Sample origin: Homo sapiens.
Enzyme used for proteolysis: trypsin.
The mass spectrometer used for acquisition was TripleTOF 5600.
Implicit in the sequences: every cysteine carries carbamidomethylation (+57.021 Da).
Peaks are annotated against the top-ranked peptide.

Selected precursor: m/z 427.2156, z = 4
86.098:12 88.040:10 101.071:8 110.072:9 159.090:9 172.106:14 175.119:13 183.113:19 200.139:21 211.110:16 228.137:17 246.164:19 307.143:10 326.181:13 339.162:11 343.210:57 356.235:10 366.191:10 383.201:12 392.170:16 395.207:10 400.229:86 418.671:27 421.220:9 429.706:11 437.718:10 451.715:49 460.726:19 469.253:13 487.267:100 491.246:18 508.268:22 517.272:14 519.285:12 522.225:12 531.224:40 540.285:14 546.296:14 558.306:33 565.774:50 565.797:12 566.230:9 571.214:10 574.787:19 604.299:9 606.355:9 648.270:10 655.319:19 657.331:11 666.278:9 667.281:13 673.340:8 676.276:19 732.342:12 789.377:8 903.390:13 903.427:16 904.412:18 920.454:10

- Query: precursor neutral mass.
  The value is 1704.833 Da, the product of (m/z − 1.00728) and 4.

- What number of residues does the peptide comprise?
  Peptide length = 16 residues.

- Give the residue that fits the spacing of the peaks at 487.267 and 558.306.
  Here the gap is 71.039, a match for alanine (A) with its residue mass of 71.037.

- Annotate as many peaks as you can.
  y1 +R 175.119, y3 +PA 343.210, y3++ 172.106, y4 +G 400.229, y5 +S 487.267, y6 +A 558.306, y7 +D 673.340, y15++ 789.377, y15++++ 395.207, b2 +QV 228.137, b8 920.454, b8++ 460.726, b9++ +L 517.272, b10++ +D 574.787, y3-NH3 326.181, y4-NH3 383.201, y5-H2O 469.253, y6-H2O 540.285, y7-H2O 655.319, b2-NH3 211.110, b3-NH3 339.162, b5-NH3 604.299, b6-NH3 732.342, b6-H2O++ 366.191, b8-NH3 903.390, b8-H2O++ 451.715, b9-H2O++ 508.268, b10-H2O++ 565.774, a1 101.071, a2 200.139, imm(L/I) 86.098, imm(D) 88.040, imm(H) 110.072

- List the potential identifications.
  QVQQHQGNLDASGPAR
How sure: almost certain, 99%
Not ruled out: none in contention